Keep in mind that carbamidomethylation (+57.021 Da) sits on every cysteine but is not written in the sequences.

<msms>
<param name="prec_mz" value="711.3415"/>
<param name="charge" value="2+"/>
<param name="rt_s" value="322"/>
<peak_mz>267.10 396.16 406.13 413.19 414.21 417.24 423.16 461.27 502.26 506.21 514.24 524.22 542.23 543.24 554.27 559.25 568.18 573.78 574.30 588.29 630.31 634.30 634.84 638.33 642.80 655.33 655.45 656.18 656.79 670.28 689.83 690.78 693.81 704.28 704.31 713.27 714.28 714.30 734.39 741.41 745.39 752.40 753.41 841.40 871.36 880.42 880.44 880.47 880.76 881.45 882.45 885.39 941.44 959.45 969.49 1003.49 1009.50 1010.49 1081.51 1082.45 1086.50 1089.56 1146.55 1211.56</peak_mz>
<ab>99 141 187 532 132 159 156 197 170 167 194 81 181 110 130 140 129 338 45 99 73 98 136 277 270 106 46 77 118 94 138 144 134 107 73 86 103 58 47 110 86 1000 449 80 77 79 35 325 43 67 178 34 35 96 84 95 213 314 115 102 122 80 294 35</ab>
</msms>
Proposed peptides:
* FQHEQPTHEIR 0.99
Chemical formula: C62H92N20O19; Calculated monoisotopic mass: 1420.6848 Da; Explained intensity: 38%; Backbone bonds with an ion: 5 of 10
Identified fragments:
- y3, 417.24
- y6, 752.40
- y7, 880.47
- y8, 1009.50
- y9, 1146.55
- y9(2+), 573.78
- b3, 413.19
- b4, 542.23
- b5, 670.28
- y5-NH3, 638.33
- y6-H2O, 734.39
- b3-NH3, 396.16
- b4-H2O, 524.22

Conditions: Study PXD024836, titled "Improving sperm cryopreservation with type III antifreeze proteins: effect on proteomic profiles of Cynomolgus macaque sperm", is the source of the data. The sample: organism: Macaca fascicularis; material: sperm. Digested with trypsin. The instrument in this experiment was timsTOF Pro.